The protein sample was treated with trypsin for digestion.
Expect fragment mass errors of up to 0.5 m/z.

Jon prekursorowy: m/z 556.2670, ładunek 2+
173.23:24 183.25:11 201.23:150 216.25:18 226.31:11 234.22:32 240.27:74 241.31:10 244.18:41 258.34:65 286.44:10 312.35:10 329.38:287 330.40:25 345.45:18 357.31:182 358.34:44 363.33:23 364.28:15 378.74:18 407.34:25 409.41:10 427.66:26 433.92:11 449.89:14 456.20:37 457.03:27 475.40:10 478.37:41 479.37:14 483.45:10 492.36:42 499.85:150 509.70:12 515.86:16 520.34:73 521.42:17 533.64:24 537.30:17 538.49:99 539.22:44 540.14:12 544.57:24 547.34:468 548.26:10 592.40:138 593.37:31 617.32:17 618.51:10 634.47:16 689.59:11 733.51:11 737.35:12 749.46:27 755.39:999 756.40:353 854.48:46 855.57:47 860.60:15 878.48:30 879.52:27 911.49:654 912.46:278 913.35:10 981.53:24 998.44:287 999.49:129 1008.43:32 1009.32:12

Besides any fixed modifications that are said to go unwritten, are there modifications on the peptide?
No, none.

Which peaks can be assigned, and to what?
234.22 (y2), 363.33 (y3), 478.37 (y4), 592.40 (y5), 755.39 (y6), 854.48 (y7), 911.49 (y8), 456.20 (y8^2), 998.44 (y9), 499.85 (y9^2), 201.23 (b2), 258.34 (b3), 357.31 (b4), 520.34 (b5), 749.46 (b7), 878.48 (b8), 981.53 (y9-NH3), 240.27 (b3-H2O), 173.23 (a2), 329.38 (a4), 492.36 (a5), 547.34 (p-H2O^2), 358.34 (b4 13C), 479.37 (y4 13C), 521.42 (b5 13C), 593.37 (y5 13C), 756.40 (y6 13C), 912.46 (y8 13C), 999.49 (y9 13C)

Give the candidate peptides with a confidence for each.
ISGVYNDESK
P(correct): 99%

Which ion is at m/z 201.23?
m/z 201.23 is labelled b2, which refers to the first 2 residues (IS), charge 1+.

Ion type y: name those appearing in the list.
y2, y3, y4, y5, y6, y7, y8 and y9.

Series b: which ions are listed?
b2, b3, b4, b5, b7 and b8.